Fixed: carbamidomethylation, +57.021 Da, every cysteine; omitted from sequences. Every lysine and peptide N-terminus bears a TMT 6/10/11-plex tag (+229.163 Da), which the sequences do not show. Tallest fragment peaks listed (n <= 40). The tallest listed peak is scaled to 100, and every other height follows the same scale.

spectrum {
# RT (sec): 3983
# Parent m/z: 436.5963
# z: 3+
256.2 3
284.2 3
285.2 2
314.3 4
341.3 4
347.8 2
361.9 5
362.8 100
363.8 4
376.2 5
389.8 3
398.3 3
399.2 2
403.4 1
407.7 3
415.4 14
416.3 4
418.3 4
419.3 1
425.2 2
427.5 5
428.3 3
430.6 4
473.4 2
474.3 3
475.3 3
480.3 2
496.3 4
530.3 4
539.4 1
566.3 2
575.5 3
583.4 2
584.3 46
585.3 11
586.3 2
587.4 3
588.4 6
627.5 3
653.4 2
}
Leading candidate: GEPAPPPGK [99%]
PTMs: only the fixed ones
Mass error: +1.5 ppm
Matched intensity: 66%
Bonds covered: 4 of 8
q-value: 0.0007
Protein: Zinc finger CCCH domain-containing protein 18 (ZC3H18, Q86VM9)
Position in protein: 623-631
Organism: Homo sapiens
Neutral mass: 1306.767 Da
Residues the ladder does not order: G1-A4, P7-G8
Fragment matches: 376.2 = y1 | 530.3 = y3 | 314.3 = y4++ | 362.8 = y5++ | 584.3 = b4 | 415.4 = y2-H2O | 585.3 = b4 13C

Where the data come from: Taxon: Homo sapiens. Reduction with DTT, chloroacetamide alkylation, trypsin digestion, C18 desalting, TMT10plex labeling, pooled, high-pH reversed-phase fractionation into 8 fractions; nano-LC C18 50 cm, Orbitrap Fusion, multinotch SPS-MS3 quantitation. The protein sample was treated with trypsin for digestion. The mass spectrometer used was Orbitrap Fusion, with CID as the fragmentation method. Fragments were measured at unit resolution, so match them within 0.5 m/z.